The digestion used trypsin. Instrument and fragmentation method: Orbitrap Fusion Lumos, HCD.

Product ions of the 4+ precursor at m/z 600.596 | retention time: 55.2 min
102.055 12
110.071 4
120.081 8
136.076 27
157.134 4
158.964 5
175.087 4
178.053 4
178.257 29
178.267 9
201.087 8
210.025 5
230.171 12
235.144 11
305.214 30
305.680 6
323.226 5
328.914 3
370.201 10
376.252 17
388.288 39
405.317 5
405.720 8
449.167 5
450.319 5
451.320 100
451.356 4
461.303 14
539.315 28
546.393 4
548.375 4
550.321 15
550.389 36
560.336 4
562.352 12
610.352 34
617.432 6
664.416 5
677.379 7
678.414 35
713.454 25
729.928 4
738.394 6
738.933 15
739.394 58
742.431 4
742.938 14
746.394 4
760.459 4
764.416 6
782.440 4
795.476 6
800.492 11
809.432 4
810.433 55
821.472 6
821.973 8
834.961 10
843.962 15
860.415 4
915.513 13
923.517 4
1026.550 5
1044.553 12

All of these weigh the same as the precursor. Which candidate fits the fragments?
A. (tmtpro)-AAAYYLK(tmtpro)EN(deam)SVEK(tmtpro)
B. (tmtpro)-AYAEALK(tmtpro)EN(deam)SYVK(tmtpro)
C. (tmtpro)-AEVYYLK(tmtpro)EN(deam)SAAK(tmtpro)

The answer is (tmtpro)-AYAEALK(tmtpro)EN(deam)SYVK(tmtpro), option B. How many b and y ions does each candidate match? 2 for A, 17 for B and 2 for C.

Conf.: 99%
Ions assigned: [(102.055, "immonium E"), (136.076, "immonium Y"), (201.087, "int AE"), (305.214, "cleaved tag"), (376.252, "b1"), (451.320, "y1"), (539.315, "b2"), (546.393, "int LK(tmtpro)"), (550.389, "y2"), (562.352, "int K(tmtpro)E"), (610.352, "b3"), (617.432, "int ALK(tmtpro)"), (677.379, "int K(tmtpro)EN(deam)"), (678.414, "b7(2+)"), (713.454, "y3"), (729.928, "y7-H2O(2+)"), (738.933, "y7(2+)"), (739.394, "b4"), (742.938, "b8(2+)"), (764.416, "int K(tmtpro)EN(deam)S"), (782.440, "a5"), (795.476, "y8(2+)"), (800.492, "y4"), (810.433, "b5"), (834.961, "b10-H2O(2+)"), (843.962, "b10(2+)"), (915.513, "y5"), (923.517, "b6"), (1026.550, "y6-H2O"), (1044.553, "y6")]